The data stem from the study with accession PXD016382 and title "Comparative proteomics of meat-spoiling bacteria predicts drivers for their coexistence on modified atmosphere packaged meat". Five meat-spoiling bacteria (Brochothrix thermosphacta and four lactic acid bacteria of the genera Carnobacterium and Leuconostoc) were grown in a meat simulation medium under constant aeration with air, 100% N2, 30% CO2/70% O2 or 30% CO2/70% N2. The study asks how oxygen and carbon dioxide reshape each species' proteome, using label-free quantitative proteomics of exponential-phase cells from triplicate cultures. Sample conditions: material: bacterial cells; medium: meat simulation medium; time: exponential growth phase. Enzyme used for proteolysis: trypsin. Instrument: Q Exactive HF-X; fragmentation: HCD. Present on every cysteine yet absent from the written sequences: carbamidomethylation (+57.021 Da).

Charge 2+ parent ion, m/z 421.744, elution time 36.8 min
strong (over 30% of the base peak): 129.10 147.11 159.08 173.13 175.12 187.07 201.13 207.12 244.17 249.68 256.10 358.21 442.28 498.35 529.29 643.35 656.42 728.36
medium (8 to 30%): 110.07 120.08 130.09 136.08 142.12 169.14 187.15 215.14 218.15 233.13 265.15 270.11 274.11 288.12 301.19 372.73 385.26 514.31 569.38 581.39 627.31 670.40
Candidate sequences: {"DASAPILR": "secure"}
Chemical formula: C36H63N11O12; Monoisotopic mass: 841.4658 Da; Explained intensity: 31%; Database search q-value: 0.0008; Source protein: Transporter (RAK27_06605, A0AAW9JUR0); Protein positions: 205-212; Taxon: Carnobacterium maltaromaticum; Neutral mass: 841.473 Da
Annotated peaks: y1 at 175.12, y4 at 498.35, y4++ at 249.68, y5 at 569.38, y6 at 656.42, b2 at 187.07, b3 at 274.11, b3-H2O at 256.10, a2 at 159.08